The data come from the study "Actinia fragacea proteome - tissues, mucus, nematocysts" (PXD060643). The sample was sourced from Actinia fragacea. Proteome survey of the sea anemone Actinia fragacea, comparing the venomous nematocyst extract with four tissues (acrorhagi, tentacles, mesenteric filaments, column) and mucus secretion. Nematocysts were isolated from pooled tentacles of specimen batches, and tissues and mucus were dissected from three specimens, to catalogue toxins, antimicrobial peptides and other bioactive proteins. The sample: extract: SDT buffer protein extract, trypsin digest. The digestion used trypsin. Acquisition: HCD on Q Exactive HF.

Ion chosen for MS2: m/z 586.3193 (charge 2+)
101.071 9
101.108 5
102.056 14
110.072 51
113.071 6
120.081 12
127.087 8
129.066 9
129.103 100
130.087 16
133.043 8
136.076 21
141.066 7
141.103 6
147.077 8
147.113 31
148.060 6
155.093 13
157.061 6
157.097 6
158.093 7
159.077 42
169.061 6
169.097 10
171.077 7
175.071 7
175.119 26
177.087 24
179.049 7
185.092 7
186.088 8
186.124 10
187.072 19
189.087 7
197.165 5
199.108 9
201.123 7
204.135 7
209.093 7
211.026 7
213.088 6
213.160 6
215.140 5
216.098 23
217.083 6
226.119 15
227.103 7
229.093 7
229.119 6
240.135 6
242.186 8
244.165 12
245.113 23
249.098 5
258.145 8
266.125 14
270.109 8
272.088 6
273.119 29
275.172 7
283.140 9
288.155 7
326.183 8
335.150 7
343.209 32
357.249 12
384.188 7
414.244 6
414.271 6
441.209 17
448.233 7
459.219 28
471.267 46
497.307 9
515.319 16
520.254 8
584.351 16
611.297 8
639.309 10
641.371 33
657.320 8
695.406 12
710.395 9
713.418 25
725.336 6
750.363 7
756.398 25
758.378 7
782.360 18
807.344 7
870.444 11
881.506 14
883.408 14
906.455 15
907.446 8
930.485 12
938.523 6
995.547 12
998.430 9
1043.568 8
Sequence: KLTATPTPAGGTG
Certainty: 99%
Modifications: none
Chemical formula: C50H86N14O18
Calculated monoisotopic mass: 1170.6245 Da
Precursor error: -0.3 ppm
Intensity explained: 26%
Bonds covered: 7 of 12
Source protein: Splicing factor 3B subunit 1 (LOC116293217, A0A6P8HJB8)
Residues: 445-457
Observed mass: 1170.624 Da
Specificity: one end was not made by the enzyme
Residues the ladder does not order: K1-L2, T3-A4, P6-T7, P8-A9, T12-G13
Peak identities: a1 = 101.108 | y2-H2O = 159.077 | y2 = 177.087 | int AGG = 186.088 | y3-H2O = 216.098 | int PAG = 226.119 | b2 = 242.186 | y4-H2O = 273.119 | int PAGG = 283.140 | int PAGGT = 384.188 | b4 = 414.271 | y6-H2O = 441.209 | y6 = 459.219 | b5-H2O = 497.307 | b5 = 515.319 | y8-H2O = 639.309 | y8 = 657.320 | b7-H2O = 695.406 | b7 = 713.418 | y9 = 758.378 | b9 = 881.506 | b10 = 938.523 | b11 = 995.547